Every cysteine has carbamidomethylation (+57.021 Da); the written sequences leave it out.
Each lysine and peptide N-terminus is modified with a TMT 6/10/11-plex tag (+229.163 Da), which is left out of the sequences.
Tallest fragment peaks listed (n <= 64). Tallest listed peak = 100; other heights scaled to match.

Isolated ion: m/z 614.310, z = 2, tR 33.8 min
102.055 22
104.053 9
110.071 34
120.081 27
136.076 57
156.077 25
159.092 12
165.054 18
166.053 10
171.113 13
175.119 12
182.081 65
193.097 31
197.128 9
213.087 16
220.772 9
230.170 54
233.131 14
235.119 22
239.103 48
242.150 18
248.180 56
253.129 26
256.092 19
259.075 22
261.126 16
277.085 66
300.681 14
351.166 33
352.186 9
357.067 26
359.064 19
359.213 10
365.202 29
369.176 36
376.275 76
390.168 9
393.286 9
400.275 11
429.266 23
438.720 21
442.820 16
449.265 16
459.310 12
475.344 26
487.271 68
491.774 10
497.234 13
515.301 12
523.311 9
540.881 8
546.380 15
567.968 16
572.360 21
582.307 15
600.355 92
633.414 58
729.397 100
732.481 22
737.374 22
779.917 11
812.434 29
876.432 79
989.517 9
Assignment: EQIEM[Oxidation]LGY
How sure: confident, 99%
Monoisotopic mass: 1226.6056 Da; Bonds covered: 7 of 7; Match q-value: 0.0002; Source protein: L-lactate dehydrogenase (ldh, A0ABX6NJK7); Position in protein: 310-317; Neutral mass: 1226.605 Da; Order not shown by the fragments: none
Matched peaks:
ion	m/z
b4	729.397
b3	600.355
b5	876.432
b2	487.271
y1	182.081
imm(Y)	136.076
cleaved tag	230.170
y2	239.103
b5-64	812.434
imm(E)	102.055
a3	572.360
precursor-64^2	582.307
b1	359.213
b6	989.517
y3	352.186
imm(M)	104.053
IEM[Oxidation] internal	390.168

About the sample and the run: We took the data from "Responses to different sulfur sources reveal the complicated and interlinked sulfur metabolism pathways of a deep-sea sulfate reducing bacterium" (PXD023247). Species of origin: Oceanidesulfovibrio marinus. Enzyme: trypsin. The mass spectrometer used was Q Exactive Plus, with HCD as the fragmentation method.